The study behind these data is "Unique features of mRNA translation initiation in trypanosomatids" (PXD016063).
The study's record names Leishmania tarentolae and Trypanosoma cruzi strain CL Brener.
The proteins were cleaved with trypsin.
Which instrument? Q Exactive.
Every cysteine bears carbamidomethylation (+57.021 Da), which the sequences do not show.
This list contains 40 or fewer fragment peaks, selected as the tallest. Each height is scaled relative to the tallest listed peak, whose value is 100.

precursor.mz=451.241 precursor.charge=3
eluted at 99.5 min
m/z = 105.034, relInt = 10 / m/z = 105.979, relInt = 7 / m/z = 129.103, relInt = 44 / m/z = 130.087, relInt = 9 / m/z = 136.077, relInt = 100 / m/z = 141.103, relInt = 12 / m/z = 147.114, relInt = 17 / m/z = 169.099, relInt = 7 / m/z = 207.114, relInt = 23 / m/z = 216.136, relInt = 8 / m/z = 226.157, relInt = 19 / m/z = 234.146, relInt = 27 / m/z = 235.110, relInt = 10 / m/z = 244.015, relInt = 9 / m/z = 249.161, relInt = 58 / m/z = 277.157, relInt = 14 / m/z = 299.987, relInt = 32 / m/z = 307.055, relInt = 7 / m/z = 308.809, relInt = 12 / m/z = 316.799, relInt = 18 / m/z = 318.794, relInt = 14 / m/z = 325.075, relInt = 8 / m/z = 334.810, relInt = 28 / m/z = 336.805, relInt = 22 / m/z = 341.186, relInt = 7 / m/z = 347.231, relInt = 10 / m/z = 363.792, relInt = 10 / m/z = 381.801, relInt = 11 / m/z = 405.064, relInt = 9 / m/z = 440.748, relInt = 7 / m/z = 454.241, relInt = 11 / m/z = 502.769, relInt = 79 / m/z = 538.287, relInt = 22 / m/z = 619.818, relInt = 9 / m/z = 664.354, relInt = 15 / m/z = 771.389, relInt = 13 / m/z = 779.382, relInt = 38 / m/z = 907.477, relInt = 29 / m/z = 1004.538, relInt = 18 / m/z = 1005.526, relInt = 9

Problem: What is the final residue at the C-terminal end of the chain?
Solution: It is lysine (K).

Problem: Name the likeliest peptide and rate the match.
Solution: LYAPKDWMLSK (firm)

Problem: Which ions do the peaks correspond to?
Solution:
| m/z | ion |
|---|---|
| 129.103 | y1-H2O |
| 130.087 | y1-NH3 |
| 136.077 | imm Y |
| 141.103 | internal AP-CO |
| 147.114 | y1 |
| 169.099 | internal AP |
| 207.114 | internal YA-CO |
| 216.136 | y2-H2O |
| 226.157 | internal PK |
| 234.146 | y2 |
| 235.110 | internal YA |
| 249.161 | a2 |
| 277.157 | b2 |
| 341.186 | internal PKD |
| 347.231 | y3 |
| 454.241 | y7 2+ |
| 502.769 | y8 2+ |
| 538.287 | y9 2+ |
| 619.818 | y10 2+ |
| 664.354 | y5 |
| 771.389 | internal PKDWML |
| 779.382 | y6 |
| 907.477 | y7 |
| 1004.538 | y8 |

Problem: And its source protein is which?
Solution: 40S ribosomal protein S4 (Tc00.1047053509683.117, Q4D5P4, Trypanosoma cruzi), residues 9 to 19; the same sequence is also encoded elsewhere (other genes: 1).

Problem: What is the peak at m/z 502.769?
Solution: The annotation at m/z 502.769 is y8 2+, which stands for the last 8 residues (PKDWMLSK), charge 2+.

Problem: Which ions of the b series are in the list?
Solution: b2.